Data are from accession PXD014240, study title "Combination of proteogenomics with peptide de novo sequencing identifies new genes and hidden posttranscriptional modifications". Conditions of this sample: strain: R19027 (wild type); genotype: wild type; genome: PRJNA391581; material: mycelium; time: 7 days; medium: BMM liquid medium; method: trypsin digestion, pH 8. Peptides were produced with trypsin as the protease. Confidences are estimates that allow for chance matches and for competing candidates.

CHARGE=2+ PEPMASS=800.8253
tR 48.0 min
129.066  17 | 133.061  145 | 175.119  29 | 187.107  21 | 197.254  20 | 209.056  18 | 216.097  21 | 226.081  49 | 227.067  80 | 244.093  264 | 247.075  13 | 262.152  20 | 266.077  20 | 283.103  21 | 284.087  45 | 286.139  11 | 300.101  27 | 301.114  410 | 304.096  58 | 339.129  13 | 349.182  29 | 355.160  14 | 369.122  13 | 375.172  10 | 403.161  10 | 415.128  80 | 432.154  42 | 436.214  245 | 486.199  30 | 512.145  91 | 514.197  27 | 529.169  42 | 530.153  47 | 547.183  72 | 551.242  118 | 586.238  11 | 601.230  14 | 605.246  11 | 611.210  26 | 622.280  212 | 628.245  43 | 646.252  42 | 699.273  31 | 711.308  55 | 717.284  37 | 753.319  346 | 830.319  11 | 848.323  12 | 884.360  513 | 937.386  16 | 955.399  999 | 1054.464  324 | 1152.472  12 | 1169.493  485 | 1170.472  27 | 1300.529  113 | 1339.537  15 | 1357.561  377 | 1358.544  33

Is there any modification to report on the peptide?
No, there is none to report.

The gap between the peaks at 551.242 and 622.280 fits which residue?
Taking the difference yields 71.038, in agreement with alanine (A), residue mass 71.037.

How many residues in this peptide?
15 residues long.

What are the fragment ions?
| m/z | ion |
|---|---|
| 175.119 | y1+ |
| 216.097 | a2+ |
| 226.081 | b2-H2O+ |
| 227.067 | b2-NH3+ |
| 244.093 | b2+ |
| 247.075 | internal-MD |
| 262.152 | y2+ |
| 283.103 | b3-H2O+ |
| 284.087 | b3-NH3+ |
| 286.139 | internal-DVA |
| 301.114 | b3+ |
| 304.096 | internal-GMD |
| 349.182 | y3+ |
| 415.128 | b4-NH3+ |
| 432.154 | b4+ |
| 436.214 | y4+ |
| 529.169 | b5-H2O+ |
| 530.153 | b5-NH3+ |
| 547.183 | b5+ |
| 551.242 | y5+ |
| 605.246 | y6-NH3+ |
| 622.280 | y6+ |
| 628.245 | b6-H2O+ |
| 646.252 | b6+ |
| 699.273 | b7-H2O+ |
| 717.284 | b7+ |
| 753.319 | y7+ |
| 830.319 | b8-H2O+ |
| 848.323 | b8+ |
| 884.360 | y8+ |
| 937.386 | y9-H2O+ |
| 955.399 | y9+ |
| 1054.464 | y10+ |
| 1152.472 | y11-NH3+ |
| 1169.493 | y11+ |
| 1300.529 | y12+ |
| 1339.537 | y13-H2O+ |
| 1357.561 | y13+ |

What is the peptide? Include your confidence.
DQGMDVAMMADSSSR
Probability: 99%

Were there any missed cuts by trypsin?
None present.

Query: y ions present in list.
y1, y2, y3, y4, y5, y6, y7, y8, y9, y10, y11, y12 and y13.

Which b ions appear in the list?
b2, b3, b4, b5, b6, b7 and b8.

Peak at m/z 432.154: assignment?
m/z: 432.154 | Ion: b4+ | Description: the first 4 residues (DQGM), charge 1+